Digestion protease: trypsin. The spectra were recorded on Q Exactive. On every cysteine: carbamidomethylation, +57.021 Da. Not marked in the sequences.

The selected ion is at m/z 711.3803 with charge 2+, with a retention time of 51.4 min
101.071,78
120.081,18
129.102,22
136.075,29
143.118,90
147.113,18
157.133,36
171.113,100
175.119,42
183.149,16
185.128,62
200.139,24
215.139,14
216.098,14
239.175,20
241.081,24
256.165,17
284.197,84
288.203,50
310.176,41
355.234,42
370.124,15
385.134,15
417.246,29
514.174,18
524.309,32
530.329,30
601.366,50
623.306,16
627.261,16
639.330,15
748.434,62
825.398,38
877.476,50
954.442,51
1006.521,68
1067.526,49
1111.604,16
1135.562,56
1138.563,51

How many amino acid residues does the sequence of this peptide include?
It contains 13 residues.

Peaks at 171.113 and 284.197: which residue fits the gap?
Spacing 113.084 -> leucine or isoleucine (L/I), residue mass 113.084.

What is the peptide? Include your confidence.
AVIALEDADTIYK
Chance of being right: 99%
Also possible: none

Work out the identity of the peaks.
[(171.113, "b2"), (143.118, "a2"), (284.197, "b3"), (185.128, "int. IA"), (954.442, "y8"), (1138.563, "y10"), (1067.526, "y9"), (355.234, "b4"), (310.176, "y2"), (825.398, "y7"), (157.133, "int. IA-CO"), (524.309, "y4"), (136.075, "Y immonium"), (129.102, "y1-H2O"), (147.113, "y1"), (639.330, "y5"), (215.139, "int. TI")]

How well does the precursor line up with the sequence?
That is an error of +0.8 ppm, since the calculated m/z is 711.3798.

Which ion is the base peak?
m/z 171.113 is b2: the first 2 residues (AV), charge 1+.

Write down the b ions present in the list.
b2, b3 and b4.